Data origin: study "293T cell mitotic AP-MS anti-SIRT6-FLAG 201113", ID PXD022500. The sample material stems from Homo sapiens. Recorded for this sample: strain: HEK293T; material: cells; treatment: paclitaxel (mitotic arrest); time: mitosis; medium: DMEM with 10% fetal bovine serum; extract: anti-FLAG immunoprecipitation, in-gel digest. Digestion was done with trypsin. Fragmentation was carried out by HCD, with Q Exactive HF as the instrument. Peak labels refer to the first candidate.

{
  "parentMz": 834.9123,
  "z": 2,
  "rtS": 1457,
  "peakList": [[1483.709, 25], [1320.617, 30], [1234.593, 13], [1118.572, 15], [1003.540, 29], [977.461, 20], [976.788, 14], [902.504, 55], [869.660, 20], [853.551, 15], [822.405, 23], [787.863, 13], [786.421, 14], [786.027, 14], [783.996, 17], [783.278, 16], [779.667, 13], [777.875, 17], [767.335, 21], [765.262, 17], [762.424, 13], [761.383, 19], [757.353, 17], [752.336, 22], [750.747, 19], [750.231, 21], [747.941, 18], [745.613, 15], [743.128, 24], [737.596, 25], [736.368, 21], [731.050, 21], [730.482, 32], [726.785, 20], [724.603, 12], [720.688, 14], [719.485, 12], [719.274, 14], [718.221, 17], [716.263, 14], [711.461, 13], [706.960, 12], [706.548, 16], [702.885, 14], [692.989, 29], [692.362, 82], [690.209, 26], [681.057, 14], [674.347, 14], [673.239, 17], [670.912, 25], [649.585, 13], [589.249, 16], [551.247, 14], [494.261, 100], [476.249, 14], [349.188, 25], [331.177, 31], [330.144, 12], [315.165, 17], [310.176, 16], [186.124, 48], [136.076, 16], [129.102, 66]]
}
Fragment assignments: {"y4": 494.261, "y6": 692.362, "y1-H2O": 129.102, "y8": 902.504, "b2": 186.124, "b3-H2O": 331.177, "y9": 1003.540, "y13": 1483.709, "b3": 349.188, "b9": 977.461, "imm. Y": 136.076, "y2": 310.176, "y10": 1118.572, "y6-H2O": 674.347, "b5": 551.247, "y4-H2O": 476.249}
Proposed peptide: GKYSDDTPLPTPSYK (0.99)
Mods: none; Molecular formula: C75H113N17O26; Calculated mass: 1667.8043 Da; Explained intensity: 40%; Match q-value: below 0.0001; Protein's organism: Homo sapiens